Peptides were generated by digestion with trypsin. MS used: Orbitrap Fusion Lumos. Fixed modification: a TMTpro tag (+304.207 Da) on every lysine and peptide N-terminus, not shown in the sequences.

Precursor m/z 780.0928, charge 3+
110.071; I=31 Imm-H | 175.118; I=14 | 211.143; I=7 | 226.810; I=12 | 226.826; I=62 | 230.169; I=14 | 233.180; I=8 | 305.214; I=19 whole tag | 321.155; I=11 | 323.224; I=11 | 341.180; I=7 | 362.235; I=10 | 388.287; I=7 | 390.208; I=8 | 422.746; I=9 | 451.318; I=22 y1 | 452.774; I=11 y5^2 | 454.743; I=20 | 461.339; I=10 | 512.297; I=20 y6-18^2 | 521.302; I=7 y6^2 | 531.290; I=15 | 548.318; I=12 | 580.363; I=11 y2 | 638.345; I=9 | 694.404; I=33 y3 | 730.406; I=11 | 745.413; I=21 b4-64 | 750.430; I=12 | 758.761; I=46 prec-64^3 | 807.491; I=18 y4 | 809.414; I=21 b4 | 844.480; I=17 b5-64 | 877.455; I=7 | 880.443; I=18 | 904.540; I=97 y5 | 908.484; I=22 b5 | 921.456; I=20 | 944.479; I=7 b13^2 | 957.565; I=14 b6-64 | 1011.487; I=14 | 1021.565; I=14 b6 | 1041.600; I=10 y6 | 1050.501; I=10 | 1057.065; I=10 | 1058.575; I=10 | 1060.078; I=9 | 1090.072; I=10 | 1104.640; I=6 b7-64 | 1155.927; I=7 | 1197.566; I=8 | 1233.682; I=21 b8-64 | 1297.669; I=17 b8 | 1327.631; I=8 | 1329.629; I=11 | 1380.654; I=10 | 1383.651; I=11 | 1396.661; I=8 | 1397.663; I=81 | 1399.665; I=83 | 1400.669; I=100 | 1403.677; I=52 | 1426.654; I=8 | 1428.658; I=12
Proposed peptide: M[Oxidation]QTQVLFEHPLNEK 99%
Modifications: oxidation on M1; Share of listed intensity explained: 39%; Cleavages seen: 9 of 13
Another precursor seems to contribute: GFEGGQMPLYR (2+, m/z 779.90): y1 175.118, y4 548.318, b3 638.345, b6 880.443, y8 921.456, b7 1011.487, y9 1050.501, y10 1197.566